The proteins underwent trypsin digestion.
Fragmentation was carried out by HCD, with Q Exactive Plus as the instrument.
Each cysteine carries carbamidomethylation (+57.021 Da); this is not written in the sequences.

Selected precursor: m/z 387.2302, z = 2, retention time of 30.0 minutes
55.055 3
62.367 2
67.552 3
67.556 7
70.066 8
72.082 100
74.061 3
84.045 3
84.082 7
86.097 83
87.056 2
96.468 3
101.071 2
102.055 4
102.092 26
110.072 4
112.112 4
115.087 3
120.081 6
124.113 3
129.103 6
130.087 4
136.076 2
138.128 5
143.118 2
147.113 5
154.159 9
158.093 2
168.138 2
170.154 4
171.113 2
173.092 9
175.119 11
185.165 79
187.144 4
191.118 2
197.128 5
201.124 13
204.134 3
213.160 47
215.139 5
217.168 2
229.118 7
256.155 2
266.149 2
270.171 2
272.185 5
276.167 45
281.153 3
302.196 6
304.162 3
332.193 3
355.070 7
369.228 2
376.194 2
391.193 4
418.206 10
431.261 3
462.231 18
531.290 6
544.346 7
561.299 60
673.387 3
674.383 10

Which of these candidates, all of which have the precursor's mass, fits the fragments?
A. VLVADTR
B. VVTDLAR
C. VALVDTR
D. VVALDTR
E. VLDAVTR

Option A, VLVADTR. Number of matched b and y ions: 8 for A, 2 for B, 5 for C, 4 for D and 6 for E.

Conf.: 0.99
Ions assigned:
- immonium V, 72.08
- immonium T, 74.06
- immonium L/I, 86.10
- VA-CO internal, 143.12
- y1-NH3, 158.09
- VA internal, 171.11
- y1, 175.12
- a2, 185.17
- b2, 213.16
- y2, 276.17
- y5++, 281.15
- y3, 391.19
- y4, 462.23
- y5, 561.30
- y6, 674.38